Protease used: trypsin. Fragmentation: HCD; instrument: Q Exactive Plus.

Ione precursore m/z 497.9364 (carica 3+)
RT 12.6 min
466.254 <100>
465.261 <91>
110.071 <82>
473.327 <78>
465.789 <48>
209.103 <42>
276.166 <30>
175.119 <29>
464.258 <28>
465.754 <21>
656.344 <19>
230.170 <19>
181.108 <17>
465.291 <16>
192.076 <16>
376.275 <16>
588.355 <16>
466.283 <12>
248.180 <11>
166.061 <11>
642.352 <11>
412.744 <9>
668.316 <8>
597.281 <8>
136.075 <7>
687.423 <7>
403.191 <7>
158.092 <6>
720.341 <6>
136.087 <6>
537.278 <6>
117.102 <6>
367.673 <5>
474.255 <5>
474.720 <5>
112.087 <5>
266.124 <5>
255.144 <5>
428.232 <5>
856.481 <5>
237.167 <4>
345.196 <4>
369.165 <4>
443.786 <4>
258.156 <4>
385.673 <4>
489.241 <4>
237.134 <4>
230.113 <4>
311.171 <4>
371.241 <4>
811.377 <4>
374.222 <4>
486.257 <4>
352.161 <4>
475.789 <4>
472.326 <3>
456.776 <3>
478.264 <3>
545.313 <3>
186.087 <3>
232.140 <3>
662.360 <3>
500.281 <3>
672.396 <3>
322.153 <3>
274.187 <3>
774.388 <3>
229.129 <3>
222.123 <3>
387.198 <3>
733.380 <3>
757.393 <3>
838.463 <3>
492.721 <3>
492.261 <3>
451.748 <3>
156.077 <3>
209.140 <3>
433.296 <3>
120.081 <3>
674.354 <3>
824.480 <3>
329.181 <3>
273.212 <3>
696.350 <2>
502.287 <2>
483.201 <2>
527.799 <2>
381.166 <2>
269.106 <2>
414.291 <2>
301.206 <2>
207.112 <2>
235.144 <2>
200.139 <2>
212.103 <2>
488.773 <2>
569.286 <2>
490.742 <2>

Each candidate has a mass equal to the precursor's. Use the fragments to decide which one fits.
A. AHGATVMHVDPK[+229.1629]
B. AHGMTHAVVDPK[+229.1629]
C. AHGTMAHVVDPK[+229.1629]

The peptide is AHGATVMHVDPK[+229.1629] (A). How many b and y ions does each candidate match? 15 for A, 9 for B and 9 for C.

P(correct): 0.99
Ion assignments:
376.275: y1
473.327: y2
237.167: y2++
588.355: y3
687.423: y4
824.480: y5
412.744: y5++
478.264: y6++
527.799: y7++
642.352: y10++
474.255: y11+++
209.103: b2
266.124: b3
537.278: b6
668.316: b7
403.191: b8++
181.108: a2
492.261: precursor-NH3+++
212.103: int GAT-H2O
230.113: int GAT
329.181: int GATV
352.161: int HVD
483.201: int MHVD
110.071: imm H
230.170: cleaved tag